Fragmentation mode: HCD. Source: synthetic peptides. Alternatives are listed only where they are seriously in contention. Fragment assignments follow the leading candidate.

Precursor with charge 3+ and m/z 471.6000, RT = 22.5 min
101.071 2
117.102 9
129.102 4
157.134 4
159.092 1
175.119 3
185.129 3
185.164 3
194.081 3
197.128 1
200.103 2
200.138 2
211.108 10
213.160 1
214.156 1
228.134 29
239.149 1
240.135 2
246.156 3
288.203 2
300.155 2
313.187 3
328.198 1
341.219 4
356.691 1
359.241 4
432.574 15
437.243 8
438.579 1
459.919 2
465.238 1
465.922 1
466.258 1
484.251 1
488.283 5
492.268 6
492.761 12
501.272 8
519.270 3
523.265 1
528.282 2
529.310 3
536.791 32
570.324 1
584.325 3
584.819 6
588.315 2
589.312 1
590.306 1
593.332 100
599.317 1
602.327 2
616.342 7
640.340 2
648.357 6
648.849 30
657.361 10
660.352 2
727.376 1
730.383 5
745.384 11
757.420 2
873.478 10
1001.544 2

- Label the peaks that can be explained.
  101.071: immonium Q
157.134: int LA-CO
175.119: y1
185.129: int LA
200.103: int AQ
200.138: a2
211.108: b2-NH3
228.134: b2
246.156: y2
313.187: int QLA
328.198: int AQK
341.219: b3
359.241: y3
437.243: y7++
438.579: y11+++
465.922: p-NH3+++
466.258: p-NH3+++ 13C
488.283: y4
492.268: y8-H2O++
492.761: y8-NH3++
501.272: y8++
519.270: b9-NH3++
528.282: y9-NH3++
536.791: y9++
584.325: b10++
584.819: y10-NH3++
593.332: y10++
599.317: y5-NH3
616.342: y5
648.357: y11-H2O++
648.849: y11-NH3++
657.361: y11++
727.376: y6-H2O
745.384: y6
873.478: y7
1001.544: y8

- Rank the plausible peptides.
  VQLAQKEQELAR - confident, 99%